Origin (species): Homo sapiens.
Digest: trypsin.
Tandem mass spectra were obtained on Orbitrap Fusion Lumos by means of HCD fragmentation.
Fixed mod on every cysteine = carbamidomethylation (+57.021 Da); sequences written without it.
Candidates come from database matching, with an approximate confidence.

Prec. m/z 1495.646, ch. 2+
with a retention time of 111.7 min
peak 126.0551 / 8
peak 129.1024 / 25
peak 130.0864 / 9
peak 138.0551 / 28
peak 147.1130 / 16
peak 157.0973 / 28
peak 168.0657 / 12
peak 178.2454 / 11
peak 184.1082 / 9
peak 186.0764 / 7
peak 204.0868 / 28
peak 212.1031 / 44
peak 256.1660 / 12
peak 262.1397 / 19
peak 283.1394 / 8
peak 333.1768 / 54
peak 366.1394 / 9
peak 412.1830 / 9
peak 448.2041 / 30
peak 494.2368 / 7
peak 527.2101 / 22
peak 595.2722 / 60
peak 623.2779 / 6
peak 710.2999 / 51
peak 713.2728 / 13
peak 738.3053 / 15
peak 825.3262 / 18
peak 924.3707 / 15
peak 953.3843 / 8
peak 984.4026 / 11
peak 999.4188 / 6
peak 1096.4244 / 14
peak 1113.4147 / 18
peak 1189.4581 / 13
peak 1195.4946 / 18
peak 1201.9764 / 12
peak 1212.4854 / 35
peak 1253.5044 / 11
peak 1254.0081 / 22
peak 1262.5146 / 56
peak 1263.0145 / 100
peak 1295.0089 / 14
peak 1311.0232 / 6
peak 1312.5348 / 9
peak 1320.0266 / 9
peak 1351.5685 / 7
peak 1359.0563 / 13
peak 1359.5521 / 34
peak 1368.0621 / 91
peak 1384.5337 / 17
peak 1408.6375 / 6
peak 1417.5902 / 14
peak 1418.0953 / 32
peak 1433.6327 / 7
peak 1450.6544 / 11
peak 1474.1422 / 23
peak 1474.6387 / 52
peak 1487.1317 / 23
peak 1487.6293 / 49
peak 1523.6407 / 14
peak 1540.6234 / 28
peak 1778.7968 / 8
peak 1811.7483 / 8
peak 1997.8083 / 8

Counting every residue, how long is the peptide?
It contains 27 residues.

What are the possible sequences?
[Carbamyl]-LVPNPGQEDADRDGVGDVCQDDFDADK
Confidence: 90%

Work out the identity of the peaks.
y1 +K 147.1130, y2 +D 262.1397, y3 +A 333.1768, y4 +D 448.2041, y5 +F 595.2722, y6 +D 710.2999, y7 +D 825.3262, y8 +Q 953.3843, y9 +C 1113.4147, y10 +V 1212.4854, y12 +GD 1384.5337, y14 +GV 1540.6234, y16 +RD 1811.7483, y18 +AD 1997.8083, y18^2+ 999.4188, y23^2+ 1262.5146, y25^2+ +PN 1368.0621, y26^2+ +V 1417.5902, b1 +[Carbamyl]-L 157.0973, b2 +V 256.1660, b13 1450.6544, b17 1778.7968, y1-NH3 130.0864, y23-H2O^2+ 1253.5044, y23-NH3^2+ 1254.0081, y24-NH3^2+ 1311.0232, y25-H2O^2+ 1359.0563, y25-NH3^2+ 1359.5521, b13-NH3 1433.6327, a1 129.1024, prec-NH3^2+ 1487.1317, PN-CO internal 184.1082, PN internal 212.1031, PGQ internal 283.1394, PGQE internal 412.1830, PNPGQ internal 494.2368, PGQED internal 527.2101, PNPGQE internal 623.2779, y23^2+ M+1 1263.0145, y26^2+ M+1 1418.0953, prec-NH3^2+ M+1 1487.6293

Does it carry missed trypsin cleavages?
The sequence shows 1: after R12.

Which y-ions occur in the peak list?
y1, y2, y3, y4, y5, y6, y7, y8, y9, y10, y12, y14, y16, y18, y23, y25 and y26.

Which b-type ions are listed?
b1, b2, b13 and b17.

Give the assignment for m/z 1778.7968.
You are looking at b17 at m/z 1778.7968, which corresponds to the first 17 residues (LVPNPGQEDADRDGVGD), charge 1+.